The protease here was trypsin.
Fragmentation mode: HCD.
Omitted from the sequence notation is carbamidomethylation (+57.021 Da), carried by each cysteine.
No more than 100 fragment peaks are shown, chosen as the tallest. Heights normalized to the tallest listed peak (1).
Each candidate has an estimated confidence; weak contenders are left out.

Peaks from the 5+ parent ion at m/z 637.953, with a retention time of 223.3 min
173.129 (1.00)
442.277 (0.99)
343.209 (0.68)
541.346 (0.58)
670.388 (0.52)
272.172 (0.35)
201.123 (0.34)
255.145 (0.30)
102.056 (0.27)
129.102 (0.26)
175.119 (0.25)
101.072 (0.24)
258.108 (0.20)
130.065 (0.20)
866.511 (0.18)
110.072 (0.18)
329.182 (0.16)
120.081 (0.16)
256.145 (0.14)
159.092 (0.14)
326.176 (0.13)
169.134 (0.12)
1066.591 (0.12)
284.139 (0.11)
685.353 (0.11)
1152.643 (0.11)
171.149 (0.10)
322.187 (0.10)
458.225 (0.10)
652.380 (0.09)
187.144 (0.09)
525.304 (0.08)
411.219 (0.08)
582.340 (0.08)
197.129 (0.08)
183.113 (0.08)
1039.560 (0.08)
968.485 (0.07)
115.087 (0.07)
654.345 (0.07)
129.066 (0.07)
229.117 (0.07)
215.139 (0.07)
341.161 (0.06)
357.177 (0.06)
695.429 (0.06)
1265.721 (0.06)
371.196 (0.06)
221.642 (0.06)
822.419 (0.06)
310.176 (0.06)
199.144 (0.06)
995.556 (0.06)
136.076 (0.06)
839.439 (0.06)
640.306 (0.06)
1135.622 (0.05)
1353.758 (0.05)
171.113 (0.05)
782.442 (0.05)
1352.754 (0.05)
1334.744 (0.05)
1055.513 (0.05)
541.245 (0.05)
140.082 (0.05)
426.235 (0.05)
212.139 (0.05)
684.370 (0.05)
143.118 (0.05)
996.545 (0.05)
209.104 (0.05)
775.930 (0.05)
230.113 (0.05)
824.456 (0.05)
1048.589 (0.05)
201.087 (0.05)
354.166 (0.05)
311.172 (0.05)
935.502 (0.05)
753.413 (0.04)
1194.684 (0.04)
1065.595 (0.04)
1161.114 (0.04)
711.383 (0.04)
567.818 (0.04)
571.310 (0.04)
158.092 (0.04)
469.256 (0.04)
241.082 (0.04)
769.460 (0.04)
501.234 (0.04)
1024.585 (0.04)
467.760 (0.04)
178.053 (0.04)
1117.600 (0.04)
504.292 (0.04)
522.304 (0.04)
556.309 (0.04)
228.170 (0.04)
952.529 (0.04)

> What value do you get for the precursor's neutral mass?
It comes to 3184.729 Da, via (m/z − 1.00728) × 5.

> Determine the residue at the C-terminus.
That is arginine (R).

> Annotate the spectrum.
175.119 = y1 | 272.172 = y2 | 343.209 = y3 | 442.277 = y4 | 221.642 = y4²⁺ | 541.346 = y5 | 670.388 = y6 | 769.460 = y7 | 866.511 = y8 | 995.556 = y9 | 1066.591 = y10 | 1194.684 = y11 | 775.930 = y15²⁺ | 201.123 = b2 | 329.182 = b3 | 458.225 = b4 | 571.310 = b5 | 1039.560 = b9 | 1152.643 = b10 | 1265.721 = b11 | 1352.754 = b12 | 158.092 = y1-NH3 | 255.145 = y2-NH3 | 652.380 = y6-H2O | 1048.589 = y10-H2O | 183.113 = b2-H2O | 311.172 = b3-H2O | 1135.622 = b10-NH3 | 567.818 = b10-H2O²⁺ | 1334.744 = b12-H2O | 173.129 = a2 | 129.066 = internal GA | 143.118 = internal VA-CO | 169.134 = internal PV-CO | 171.113 = internal VA | 171.149 = internal VV-CO | 197.129 = internal PV | 199.144 = internal VV | 201.087 = internal AE | 209.104 = internal AH | 228.170 = internal VK | 229.117 = internal EV | 230.113 = internal QE-CO | 256.145 = internal PW-CO | 258.108 = internal QE | 284.139 = internal PW | 322.187 = internal LAH | 341.161 = internal PWG | 357.177 = internal GAEV | 371.196 = internal LQE | 426.235 = internal KAEP | 469.256 = internal FLAH | 541.245 = internal PWGAE | 640.306 = internal PWGAEV | 101.072 = immonium Q | 102.056 = immonium E | 110.072 = immonium H | 120.081 = immonium F | 159.092 = immonium W | 1353.758 = b12 isotope

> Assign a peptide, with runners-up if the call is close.
SLQELFLAHILSPWGAEVKAEPVEVVAPR - 99%

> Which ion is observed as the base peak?
m/z 173.129: a2, the first 2 residues (SL), charge 1+, minus CO.